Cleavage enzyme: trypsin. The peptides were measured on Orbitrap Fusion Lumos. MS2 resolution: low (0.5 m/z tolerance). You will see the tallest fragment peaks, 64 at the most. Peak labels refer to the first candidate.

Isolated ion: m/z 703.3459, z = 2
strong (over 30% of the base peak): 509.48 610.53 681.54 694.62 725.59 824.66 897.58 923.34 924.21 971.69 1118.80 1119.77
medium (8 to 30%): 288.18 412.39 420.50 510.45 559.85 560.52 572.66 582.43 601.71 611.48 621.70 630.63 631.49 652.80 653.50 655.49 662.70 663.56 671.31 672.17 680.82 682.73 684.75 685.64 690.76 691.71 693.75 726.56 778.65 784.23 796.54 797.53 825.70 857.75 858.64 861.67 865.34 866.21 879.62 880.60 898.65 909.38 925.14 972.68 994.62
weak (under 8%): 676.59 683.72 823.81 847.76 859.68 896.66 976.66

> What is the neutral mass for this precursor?
With 1.00728 as the proton mass, (m/z − 1.00728) × 2 = 1404.677 Da.

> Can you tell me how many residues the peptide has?
The peptide has 12 residues.

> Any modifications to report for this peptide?
Yes: oxidation on M3.

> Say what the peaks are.
b2	288.18
y4	412.39
y5	509.48
y5 iso1	510.45
b4	582.43
y6	610.53
y6 iso1	611.48
a5	653.50
b5-H2O	663.56
b5	681.54
b5 iso1	682.73
precursor-H2O 2+	694.62
y7	725.59
y7 iso1	726.56
b6	796.54
b6 iso1	797.53
y8	824.66
y8 iso1	825.70
b7-H2O	879.62
b7-H2O iso1	880.60
b7	897.58
b7 iso1	898.65
y9	971.69
y9 iso1	972.68
b8-H2O	976.66
b8	994.62
y10	1118.80
y10 iso1	1119.77

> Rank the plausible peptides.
{"TWM(+15.99)FVDTPPPKA": 0.99}

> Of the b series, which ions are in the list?
b2, b4, b5, b6, b7 and b8.

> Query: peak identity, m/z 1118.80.
The peak at m/z 1118.80 belongs to y10, i.e. the last 10 residues (MFVDTPPPKA), charge 1+.